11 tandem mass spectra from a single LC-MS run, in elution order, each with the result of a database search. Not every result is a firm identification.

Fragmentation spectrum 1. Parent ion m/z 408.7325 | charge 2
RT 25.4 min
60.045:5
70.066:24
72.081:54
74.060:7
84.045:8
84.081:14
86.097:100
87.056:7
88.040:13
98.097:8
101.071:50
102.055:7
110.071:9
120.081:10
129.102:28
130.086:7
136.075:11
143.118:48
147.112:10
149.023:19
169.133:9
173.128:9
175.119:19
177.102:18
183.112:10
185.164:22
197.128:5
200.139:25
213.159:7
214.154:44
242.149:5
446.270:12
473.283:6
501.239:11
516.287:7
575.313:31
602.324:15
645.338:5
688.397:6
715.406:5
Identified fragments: {"y1": 175.119, "y4": 446.270, "y5": 575.313, "y6": 688.397, "b2": 242.149, "a1": 101.071, "a2": 214.154, "imm. S": 60.045, "imm. E-H2O": 84.045, "imm. L/I": 86.097, "imm. E": 102.055}
Shortlist:
1. [Carbamidomethyl]-ALEAISR | uncertain, 55%

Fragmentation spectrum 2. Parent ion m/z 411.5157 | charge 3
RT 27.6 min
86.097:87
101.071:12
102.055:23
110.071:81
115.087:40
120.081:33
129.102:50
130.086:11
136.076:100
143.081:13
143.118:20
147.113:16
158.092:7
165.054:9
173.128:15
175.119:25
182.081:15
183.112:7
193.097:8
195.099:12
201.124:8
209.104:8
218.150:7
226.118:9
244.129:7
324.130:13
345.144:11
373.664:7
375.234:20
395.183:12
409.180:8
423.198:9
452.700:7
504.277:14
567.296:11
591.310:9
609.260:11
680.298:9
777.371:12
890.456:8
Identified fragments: {"y1": 182.081, "y2": 345.144, "y7^2": 452.700, "b2": 143.081, "b7": 680.298, "a2": 115.087, "DAH internal": 324.130, "DAHV internal": 423.198, "imm. H": 110.071, "imm. Y": 136.076}
Shortlist:
1. AADAHVDAHYY | probable, 85%
Calculated monoisotopic mass: 1231.5258 Da; Backbone bonds with an ion: 5 of 10; Order not shown by the fragments: D3-A4, H5-D7, A8-H9

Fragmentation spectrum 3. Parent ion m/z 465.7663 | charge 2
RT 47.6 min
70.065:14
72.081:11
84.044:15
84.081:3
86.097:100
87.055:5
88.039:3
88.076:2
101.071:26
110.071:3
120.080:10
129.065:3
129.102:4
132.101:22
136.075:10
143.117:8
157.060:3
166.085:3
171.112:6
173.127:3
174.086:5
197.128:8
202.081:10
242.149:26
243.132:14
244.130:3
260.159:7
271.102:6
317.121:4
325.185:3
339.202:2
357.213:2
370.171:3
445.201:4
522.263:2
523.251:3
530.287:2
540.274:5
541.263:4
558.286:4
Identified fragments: {"y1": 132.101, "y2": 260.159, "b2": 202.081, "b5": 445.201, "b6": 558.286, "y2-H2O": 242.149, "y2-NH3": 243.132, "b3-H2O": 271.102, "b4-H2O": 370.171, "b6-H2O": 540.274, "b6-NH3": 541.263, "a1": 87.055, "a2": 174.086, "a6": 530.287, "GL-CO internal": 143.117, "GL internal": 171.112, "SVG internal": 244.130, "SVGL internal": 357.213, "imm. V": 72.081, "imm. Q-NH3": 84.044, "imm. L/I": 86.097, "imm. Q": 101.071}
Shortlist:
1. NSSVGLIQL | secure, 99%
Calculated monoisotopic mass: 929.5182 Da; Backbone bonds with an ion: 5 of 8; Order not shown by the fragments: N1-S2, S3-G5

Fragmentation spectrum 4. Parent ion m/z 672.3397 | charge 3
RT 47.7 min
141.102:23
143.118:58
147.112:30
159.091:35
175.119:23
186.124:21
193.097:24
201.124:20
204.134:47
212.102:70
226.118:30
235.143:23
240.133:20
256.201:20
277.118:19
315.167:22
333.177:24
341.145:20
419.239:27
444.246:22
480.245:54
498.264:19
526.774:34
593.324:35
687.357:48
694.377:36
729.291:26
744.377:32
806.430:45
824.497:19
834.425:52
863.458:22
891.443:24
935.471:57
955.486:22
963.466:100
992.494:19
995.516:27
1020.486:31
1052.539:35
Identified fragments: {"y1": 147.112, "y2": 333.177, "y3": 480.245, "y4": 593.324, "y5": 694.377, "y7": 955.486, "y8": 1052.539, "y8^2": 526.774, "b3": 419.239, "b7": 687.357, "b8": 834.425, "b9": 963.466, "y2-H2O": 315.167, "a2": 235.143, "a8": 806.430, "a9": 935.471, "PN internal": 212.102, "FE internal": 277.118, "EPN internal": 341.145}
Shortlist:
1. YVRPGGGFEPNFTLFE[Carbamidomethyl]K | uncertain, 55%
2. YVRPGGGFEPNFTLFEK[Carbamidomethyl] | outside chance, 20%
These differ only in where the modification sits.

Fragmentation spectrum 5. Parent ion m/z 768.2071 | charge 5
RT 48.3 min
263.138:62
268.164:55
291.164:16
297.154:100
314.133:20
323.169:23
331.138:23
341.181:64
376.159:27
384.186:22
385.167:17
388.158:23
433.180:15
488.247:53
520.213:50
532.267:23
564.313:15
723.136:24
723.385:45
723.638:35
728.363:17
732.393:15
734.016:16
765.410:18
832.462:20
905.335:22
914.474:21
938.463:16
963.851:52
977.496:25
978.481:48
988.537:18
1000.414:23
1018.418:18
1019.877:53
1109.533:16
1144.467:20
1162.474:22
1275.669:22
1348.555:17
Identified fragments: {"y3": 291.164, "y7": 728.363, "y25^3": 963.851, "y27^3": 1019.877, "b3": 314.133, "b4": 385.167}
Shortlist:
1. [Acetyl]-SSPAQPAVPAPLADLKIQHTKIFINNEWHNSVSGK | outside chance, 30%

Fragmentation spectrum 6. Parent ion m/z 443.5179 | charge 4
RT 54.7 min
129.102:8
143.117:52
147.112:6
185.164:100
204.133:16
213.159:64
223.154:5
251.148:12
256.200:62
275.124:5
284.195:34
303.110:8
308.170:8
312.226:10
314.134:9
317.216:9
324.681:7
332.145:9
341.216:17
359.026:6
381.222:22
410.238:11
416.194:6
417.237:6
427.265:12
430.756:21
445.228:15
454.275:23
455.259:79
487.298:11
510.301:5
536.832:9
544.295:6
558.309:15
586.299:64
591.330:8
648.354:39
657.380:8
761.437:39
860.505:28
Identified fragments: {"y1": 147.112, "y2": 204.133, "y3": 317.216, "y4": 454.275, "y5": 591.330, "y6": 648.354, "y6^2": 324.681, "y7": 761.437, "y7^2": 381.222, "y8": 860.505, "y8^2": 430.756, "y9^2": 487.298, "y10^2": 536.832, "b2": 284.195, "b3": 341.216, "b4": 455.259, "b5": 586.299, "y1-H2O": 129.102, "a1": 143.117, "a2": 256.200, "a4": 427.265, "IV-CO internal": 185.164, "IV internal": 213.159, "HL-CO internal": 223.154, "HL internal": 251.148, "HH internal": 275.124, "GNM internal": 303.110, "LGH internal": 308.170, "VIV internal": 312.226, "GHH internal": 332.145, "LGNM internal": 416.194, "LGHH internal": 445.228}
Shortlist:
1. [Carbamidomethyl]-LLGNMIVIVLGHHLGK | favoured, 75%

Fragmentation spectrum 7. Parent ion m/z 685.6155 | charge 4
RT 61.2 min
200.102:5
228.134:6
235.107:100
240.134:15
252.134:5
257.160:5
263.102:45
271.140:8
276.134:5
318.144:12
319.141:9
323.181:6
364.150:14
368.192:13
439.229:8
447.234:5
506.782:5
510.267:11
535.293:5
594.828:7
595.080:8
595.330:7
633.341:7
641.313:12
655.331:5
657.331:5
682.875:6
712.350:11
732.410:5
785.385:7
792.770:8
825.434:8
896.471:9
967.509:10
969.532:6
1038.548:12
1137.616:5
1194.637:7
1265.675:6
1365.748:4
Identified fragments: no ion series assigned
Shortlist: unidentified

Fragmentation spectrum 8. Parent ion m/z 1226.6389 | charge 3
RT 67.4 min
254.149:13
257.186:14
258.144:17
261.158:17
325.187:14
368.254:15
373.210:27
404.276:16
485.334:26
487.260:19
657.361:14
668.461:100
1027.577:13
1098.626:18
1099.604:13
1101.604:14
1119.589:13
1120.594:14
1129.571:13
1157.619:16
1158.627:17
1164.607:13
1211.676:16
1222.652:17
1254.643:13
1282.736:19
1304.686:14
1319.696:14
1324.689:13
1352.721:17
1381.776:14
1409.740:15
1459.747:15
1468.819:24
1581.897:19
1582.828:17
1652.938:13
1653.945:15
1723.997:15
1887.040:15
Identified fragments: {"y3": 373.210, "y4": 487.260, "y6": 657.361, "y9": 1027.577, "y10": 1098.626, "y11": 1211.676, "y12": 1282.736, "y14": 1468.819, "y15": 1581.897, "y16": 1652.938, "y17": 1723.997, "y18": 1887.040, "y22^2": 1157.619, "y26^2": 1409.740, "y2-H2O": 258.144, "LNP internal": 325.187, "y16 iso1": 1653.945}
Shortlist:
1. AGWSLEDVDLFEINEAYAALSVAIAKELGLNPEK selected as M+2 | probable, 85%
Calculated monoisotopic mass: 3674.8720 Da; Backbone bonds with an ion: 14 of 33; Order not shown by the fragments: A1-V8, D9-E12, I13-A16, S21-V22, K26-L28, G29-L30, P32-K34

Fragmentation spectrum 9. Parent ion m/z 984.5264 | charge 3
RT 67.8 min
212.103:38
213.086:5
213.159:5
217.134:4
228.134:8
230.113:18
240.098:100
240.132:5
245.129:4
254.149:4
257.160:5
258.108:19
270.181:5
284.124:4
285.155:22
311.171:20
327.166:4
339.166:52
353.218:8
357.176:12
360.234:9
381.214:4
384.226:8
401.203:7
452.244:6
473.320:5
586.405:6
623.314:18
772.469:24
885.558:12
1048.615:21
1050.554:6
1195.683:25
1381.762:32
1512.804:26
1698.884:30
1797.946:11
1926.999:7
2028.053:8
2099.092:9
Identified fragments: {"y3": 360.234, "y4": 473.320, "y5": 586.405, "y7": 772.469, "y8": 885.558, "y9": 1048.615, "y10": 1195.683, "y11": 1381.762, "y12": 1512.804, "y13": 1698.884, "y14": 1797.946, "y15": 1926.999, "y16": 2028.053, "y17": 2099.092, "b2": 258.108, "b3": 357.176, "b2-H2O": 240.098, "b3-H2O": 339.166, "b6-H2O": 623.314, "a2": 230.113, "VL internal": 213.159, "LN internal": 228.134, "GLV internal": 270.181, "LNG internal": 285.155, "VLNG internal": 384.226, "VATE internal": 401.203}
Shortlist:
1. [Carbamidomethyl]-EAVLNGLVATEVWMWFYIGEIIGKR | outside chance, 15%
2. E[Carbamidomethyl]AVLNGLVATEVWMWFYIGEIIGKR | outside chance, 15%
These differ only in where the modification sits.

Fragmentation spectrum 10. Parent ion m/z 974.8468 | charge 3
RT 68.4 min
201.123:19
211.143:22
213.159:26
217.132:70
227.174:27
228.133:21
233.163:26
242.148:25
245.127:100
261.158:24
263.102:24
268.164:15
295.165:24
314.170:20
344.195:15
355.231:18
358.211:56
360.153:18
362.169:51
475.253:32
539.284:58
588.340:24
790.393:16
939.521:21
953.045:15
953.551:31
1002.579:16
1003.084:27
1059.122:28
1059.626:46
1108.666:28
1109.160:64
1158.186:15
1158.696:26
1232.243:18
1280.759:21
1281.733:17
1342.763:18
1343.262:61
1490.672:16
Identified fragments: {"y2": 295.165, "y4": 539.284, "b2": 263.102, "b3": 362.169, "b4": 475.253, "b5": 588.340, "b7": 790.393, "b14": 1490.672, "PVA internal": 268.164, "IAE internal": 314.170, "LLQ internal": 355.231, "IPF internal": 358.211}
Shortlist:
1. FDVLLSDPVASC[Carbamidomethyl]GELIAELLQIPFLY | probable, 90%
Calculated monoisotopic mass: 2921.5136 Da; Backbone bonds with an ion: 8 of 25; Order not shown by the fragments: F1-D2, S6-D7, P8-E14, L15-I22, P23-F24, L25-Y26

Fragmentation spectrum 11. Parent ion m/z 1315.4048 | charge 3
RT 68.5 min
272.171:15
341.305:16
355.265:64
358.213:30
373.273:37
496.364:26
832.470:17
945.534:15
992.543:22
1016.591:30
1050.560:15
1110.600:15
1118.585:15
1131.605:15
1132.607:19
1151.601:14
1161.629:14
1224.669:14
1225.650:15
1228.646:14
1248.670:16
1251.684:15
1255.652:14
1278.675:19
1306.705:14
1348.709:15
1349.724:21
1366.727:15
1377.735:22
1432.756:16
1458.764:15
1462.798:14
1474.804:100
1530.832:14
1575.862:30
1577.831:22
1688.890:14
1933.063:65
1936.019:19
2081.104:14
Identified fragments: {"y2": 272.171, "y7": 832.470, "y8": 945.534, "y9": 1016.591, "y10": 1131.605, "y11": 1278.675, "y12": 1377.735, "y13": 1474.804, "y14": 1575.862, "y17": 1933.063, "b3": 355.265, "b8": 992.543, "b11": 1349.724, "PLF internal": 358.213, "y10 iso1": 1132.607}
Shortlist:
1. LLKFDIFDPLFLSVTLFPFLTPVFDALNVSLFPR selected as M+2 | probable, 90%
Calculated monoisotopic mass: 3941.1787 Da; Backbone bonds with an ion: 13 of 33; Order not shown by the fragments: L1-K3, F4-D8, P9-F11, L12-F17, P18-L20, N28-F32, P33-R34

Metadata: The sample: material: liver. Peptides were produced with trypsin as the protease. Note that fragmentation was by HCD.